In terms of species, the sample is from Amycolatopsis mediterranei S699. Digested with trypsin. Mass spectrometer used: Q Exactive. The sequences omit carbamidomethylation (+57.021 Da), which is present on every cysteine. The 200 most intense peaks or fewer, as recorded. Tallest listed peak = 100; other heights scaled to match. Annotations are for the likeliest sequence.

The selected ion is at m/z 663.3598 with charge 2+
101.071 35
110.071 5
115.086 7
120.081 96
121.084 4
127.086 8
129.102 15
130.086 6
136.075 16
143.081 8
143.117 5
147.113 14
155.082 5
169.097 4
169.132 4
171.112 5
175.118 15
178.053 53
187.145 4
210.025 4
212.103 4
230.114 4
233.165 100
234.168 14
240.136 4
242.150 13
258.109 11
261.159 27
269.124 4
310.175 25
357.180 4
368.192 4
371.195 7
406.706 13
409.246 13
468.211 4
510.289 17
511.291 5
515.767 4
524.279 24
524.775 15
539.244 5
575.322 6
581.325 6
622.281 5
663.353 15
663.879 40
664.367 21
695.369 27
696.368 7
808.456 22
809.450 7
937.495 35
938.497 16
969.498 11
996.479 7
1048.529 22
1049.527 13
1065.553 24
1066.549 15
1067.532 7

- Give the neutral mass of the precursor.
  1324.705 Da; that is (m/z − 1.00728) times 2.

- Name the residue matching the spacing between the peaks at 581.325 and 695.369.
  That is a gap of 114.044, so it matches asparagine (N) (residue mass 114.043).

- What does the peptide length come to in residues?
  Peptide length = 11 residues.

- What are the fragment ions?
  147.113: y_1+ +K
310.175: y_2+ +Y
409.246: y_3+ +V
510.289: y_4+ +T
581.325: y_5+ +A
695.369: y_6+ +N
808.456: y_7+ +L
937.495: y_8+ +E
1065.553: y_9+ +Q
261.159: b_2+ +FL
129.102: y_1-H2O+
130.086: y_1-NH3+
1048.529: y_9-NH3+
524.279: y_9-H2O++
233.165: a_2+
663.353: precursor++
230.114: int QE-CO
242.150: int LQ
258.109: int QE
101.071: immonium Q
120.081: immonium F
136.075: immonium Y
121.084: immonium F M+1
234.168: a_2+ M+1
511.291: y_4+ M+1
696.368: y_6+ M+1
938.497: y_8+ M+1
1049.527: y_9-NH3+ M+1
1066.549: y_9+ M+1

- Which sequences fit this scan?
  #1 FLQELNATVYK	0.99

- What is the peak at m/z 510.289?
  The ion y_4+ accounts for m/z 510.289: the last 4 residues (TVYK), charge 1+.

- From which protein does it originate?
  1,4-alpha-glucan branching enzyme GlgB (glgB, A0A9R0NV11), residues 441 to 451.

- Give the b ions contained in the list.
  b2.